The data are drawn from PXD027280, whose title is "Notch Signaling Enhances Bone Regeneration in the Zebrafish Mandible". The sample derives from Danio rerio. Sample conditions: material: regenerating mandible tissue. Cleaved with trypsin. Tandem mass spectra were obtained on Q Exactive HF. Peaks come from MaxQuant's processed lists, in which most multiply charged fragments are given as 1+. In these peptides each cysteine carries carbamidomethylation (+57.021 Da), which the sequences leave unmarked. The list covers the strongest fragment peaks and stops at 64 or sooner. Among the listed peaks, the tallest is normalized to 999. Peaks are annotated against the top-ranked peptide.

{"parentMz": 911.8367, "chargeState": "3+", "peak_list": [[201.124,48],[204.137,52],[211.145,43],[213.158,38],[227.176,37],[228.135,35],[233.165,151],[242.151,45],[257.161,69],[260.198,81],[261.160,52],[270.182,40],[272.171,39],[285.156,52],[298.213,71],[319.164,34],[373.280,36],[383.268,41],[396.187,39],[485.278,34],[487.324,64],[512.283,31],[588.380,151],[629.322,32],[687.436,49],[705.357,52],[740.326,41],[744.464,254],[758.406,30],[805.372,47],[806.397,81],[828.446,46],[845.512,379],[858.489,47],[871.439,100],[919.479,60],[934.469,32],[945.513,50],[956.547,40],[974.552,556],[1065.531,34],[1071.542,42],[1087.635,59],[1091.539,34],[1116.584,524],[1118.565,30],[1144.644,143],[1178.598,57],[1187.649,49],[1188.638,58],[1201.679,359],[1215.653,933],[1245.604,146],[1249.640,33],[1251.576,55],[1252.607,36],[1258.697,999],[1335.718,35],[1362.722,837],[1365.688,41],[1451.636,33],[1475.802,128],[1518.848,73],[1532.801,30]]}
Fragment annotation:
  201.124 int VT
  227.176 int IL
  228.135 int NL
  233.165 int FI-CO
  260.198 y(2)
  261.160 int FI
  285.156 int IGGG
  298.213 b(3)
  373.280 y(3)
  487.324 y(4)
  588.380 y(5)
  687.436 y(6)
  744.464 y(7)
  758.406 b(14)-NH3 2+
  845.512 y(8)
  858.489 b(7)
  945.513 b(8)
  956.547 y(9)-H2O
  974.552 y(9)
  1087.635 y(10)
  1116.584 b(10)
  1144.644 y(11)
  1187.649 a(11)
  1201.679 y(12)
  1215.653 b(11)
  1258.697 y(13)
  1362.722 b(12)
  1475.802 b(13)
  1518.848 y(15)
Plausible peptides: {"AILLYHFSNGVFIGGGLETGVTNLLK": 0.99}
Molecular formula: C128H201N31O35
Calculated mass: 2732.4901 Da
Mass error: -0.7 ppm
Residues whose order the peaks leave open: A1-L3, L4-F7, N9-G10, L25-K26